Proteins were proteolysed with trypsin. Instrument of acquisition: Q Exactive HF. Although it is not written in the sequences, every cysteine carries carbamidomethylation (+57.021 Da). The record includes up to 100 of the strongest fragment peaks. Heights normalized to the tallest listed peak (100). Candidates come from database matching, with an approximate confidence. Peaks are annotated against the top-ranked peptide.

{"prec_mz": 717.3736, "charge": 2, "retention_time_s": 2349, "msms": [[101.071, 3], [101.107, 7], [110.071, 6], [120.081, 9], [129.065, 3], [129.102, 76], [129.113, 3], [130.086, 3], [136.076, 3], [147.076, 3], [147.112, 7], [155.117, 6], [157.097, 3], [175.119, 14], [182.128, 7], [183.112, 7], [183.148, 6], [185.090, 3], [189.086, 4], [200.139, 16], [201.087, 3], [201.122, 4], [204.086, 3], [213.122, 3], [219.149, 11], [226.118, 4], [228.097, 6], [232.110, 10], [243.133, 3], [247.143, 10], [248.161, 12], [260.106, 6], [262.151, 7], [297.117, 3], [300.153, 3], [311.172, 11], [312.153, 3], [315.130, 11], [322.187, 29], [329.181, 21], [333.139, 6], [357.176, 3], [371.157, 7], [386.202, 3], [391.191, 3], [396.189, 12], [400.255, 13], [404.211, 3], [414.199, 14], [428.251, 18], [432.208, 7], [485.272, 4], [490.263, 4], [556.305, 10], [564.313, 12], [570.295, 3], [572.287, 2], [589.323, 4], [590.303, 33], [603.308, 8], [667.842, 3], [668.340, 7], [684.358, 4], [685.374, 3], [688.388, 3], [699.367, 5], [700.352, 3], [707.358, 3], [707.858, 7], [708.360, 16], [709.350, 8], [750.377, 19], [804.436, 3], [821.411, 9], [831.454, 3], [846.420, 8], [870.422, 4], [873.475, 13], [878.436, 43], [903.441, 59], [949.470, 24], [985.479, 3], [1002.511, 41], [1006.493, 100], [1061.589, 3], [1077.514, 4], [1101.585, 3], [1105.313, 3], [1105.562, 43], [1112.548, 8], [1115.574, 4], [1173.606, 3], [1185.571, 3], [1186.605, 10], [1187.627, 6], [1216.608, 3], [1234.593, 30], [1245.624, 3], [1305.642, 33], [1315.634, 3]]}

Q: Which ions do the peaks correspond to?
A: 175.119 is y1 +R, 322.187 is y2 +F, 564.313 is y4 +LE, 750.377 is y6 +GE, 821.411 is y7 +A, 878.436 is y8 +G, 949.470 is y9 +A, 1006.493 is y10 +G, 1105.562 is y11 +V, 1234.593 is y12 +E, 1305.642 is y13 +A, 200.139 is b2 +KA, 329.181 is b3 +E, 428.251 is b4 +V, 485.272 is b5 +G, 556.305 is b6 +A, 870.422 is b10, 1112.548 is b12 +LE, 182.128 is b2-H2O, 183.112 is b2-NH3, 311.172 is b3-H2O, 312.153 is b3-NH3, 101.107 is a1, 400.255 is a4, 708.360 is precursor-H2O++, 101.071 is internal-GA-CO, 129.065 is internal-GA, 129.102 is internal-VG-CO, 157.097 is internal-VG, 201.087 is internal-AE, 243.133 is internal-EL, 300.153 is internal-AEV, 315.130 is internal-GAGE, 357.176 is internal-AEVG, 120.081 is imm(F), 129.113 is imm(R)

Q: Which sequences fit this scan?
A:
1. KAEVGAGAGELEFR [99%]
Further peaks fit a co-eluting peptide: FVANQGQVVVESR, charge 2, m/z 716.88; its peaks: 247.143 is b2, 262.151 is y2, 391.191 is y3, 490.263 is y4, 873.475 is y8, 1115.574 is y10